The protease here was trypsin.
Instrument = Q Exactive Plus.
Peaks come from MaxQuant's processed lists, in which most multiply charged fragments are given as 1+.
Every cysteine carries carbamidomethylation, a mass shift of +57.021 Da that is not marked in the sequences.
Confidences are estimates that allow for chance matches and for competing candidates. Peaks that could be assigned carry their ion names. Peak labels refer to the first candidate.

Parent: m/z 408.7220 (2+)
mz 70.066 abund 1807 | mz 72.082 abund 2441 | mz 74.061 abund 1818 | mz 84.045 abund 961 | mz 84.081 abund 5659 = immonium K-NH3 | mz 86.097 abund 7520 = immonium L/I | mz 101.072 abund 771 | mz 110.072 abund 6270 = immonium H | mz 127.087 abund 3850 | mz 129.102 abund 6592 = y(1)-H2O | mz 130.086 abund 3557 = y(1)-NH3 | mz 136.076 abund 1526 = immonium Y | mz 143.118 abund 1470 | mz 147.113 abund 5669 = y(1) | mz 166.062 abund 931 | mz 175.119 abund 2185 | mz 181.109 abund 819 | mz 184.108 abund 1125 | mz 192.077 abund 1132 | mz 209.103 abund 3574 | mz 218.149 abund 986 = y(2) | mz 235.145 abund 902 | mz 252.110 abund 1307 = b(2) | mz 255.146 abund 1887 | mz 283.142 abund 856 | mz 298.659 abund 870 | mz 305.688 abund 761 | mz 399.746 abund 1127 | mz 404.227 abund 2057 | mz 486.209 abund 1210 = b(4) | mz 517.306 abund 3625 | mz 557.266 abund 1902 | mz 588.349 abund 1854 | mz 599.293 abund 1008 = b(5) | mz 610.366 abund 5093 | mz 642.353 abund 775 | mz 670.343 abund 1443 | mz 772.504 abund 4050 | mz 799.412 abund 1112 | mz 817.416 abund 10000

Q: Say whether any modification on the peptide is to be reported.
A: No, nothing to report.

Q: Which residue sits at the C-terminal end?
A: K = lysine.

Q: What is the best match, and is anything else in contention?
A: HNYALAK
Certainty: 0.95

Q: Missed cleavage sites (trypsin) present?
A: No site was missed.

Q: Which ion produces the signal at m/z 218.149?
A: m/z 218.149 corresponds to y(2), i.e. the last 2 residues (AK), charge 1+.